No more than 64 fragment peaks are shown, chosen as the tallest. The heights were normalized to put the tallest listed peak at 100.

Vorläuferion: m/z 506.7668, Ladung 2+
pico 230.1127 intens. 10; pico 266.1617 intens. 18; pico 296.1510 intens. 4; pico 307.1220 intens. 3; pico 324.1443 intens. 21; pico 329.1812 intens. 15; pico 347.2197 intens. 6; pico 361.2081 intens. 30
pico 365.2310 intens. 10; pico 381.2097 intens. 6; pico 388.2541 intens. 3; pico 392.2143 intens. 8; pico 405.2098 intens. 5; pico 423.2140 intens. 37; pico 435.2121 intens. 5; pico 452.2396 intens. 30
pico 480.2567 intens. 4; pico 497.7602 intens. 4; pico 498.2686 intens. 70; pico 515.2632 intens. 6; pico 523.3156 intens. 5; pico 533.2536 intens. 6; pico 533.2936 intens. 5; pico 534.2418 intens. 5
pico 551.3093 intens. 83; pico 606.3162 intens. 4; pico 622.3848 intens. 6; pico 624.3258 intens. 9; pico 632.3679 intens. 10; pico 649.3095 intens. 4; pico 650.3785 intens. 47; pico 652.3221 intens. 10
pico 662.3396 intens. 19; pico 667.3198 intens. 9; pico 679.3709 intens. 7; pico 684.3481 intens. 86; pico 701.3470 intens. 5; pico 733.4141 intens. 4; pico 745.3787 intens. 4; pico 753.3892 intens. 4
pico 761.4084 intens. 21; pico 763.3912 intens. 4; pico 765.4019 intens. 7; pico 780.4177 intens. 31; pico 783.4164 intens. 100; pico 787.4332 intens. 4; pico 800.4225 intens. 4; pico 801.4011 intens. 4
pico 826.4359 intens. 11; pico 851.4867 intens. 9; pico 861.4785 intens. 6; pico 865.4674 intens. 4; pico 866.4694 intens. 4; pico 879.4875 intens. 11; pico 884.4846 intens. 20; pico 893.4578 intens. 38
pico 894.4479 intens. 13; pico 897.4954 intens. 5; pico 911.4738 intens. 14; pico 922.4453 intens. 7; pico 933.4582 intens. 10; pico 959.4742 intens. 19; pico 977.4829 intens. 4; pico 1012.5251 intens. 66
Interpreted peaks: 361.2081 y3; 498.2686 y4; 684.3481 y5; 783.4164 y6; 392.2143 y6++; 911.4738 y7; 230.1127 b2; 329.1812 b3; 515.2632 b4; 652.3221 b5; 780.4177 b6; 879.4875 b7; 480.2567 y4-H2O; 667.3198 y5-NH3; 765.4019 y6-H2O; 893.4578 y7-H2O; 894.4479 y7-NH3; 763.3912 b6-NH3; 861.4785 b7-H2O; 624.3258 a5; 851.4867 a7; 497.7602 p-H2O++; 1012.5251 p; 266.1617 int(HK); 296.1510 int(WH-CO); 324.1443 int(WH); 365.2310 int(HKV); 423.2140 int(VWH); 452.2396 int(WHK); 551.3093 int(VWHK)
Top candidate: TQVWHKVD (high)
PTMs: none; Elemental formula: C46H69N13O13; Calculated mass: 1011.5138 Da; Precursor error: +5.2 ppm; Share of listed intensity explained: 73%; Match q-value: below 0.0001; Protein's organism: Chryseobacterium nematophagum; Neutral mass: 1011.519 Da; Residues the ladder does not order: none

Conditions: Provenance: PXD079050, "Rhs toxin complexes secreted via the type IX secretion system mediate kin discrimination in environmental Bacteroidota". Sample species: Chryseobacterium nematophagum. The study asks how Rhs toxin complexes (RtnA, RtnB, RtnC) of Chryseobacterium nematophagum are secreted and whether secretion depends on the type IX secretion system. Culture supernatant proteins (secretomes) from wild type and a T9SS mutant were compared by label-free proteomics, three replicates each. Protease: trypsin. Instrument: timsTOF HT.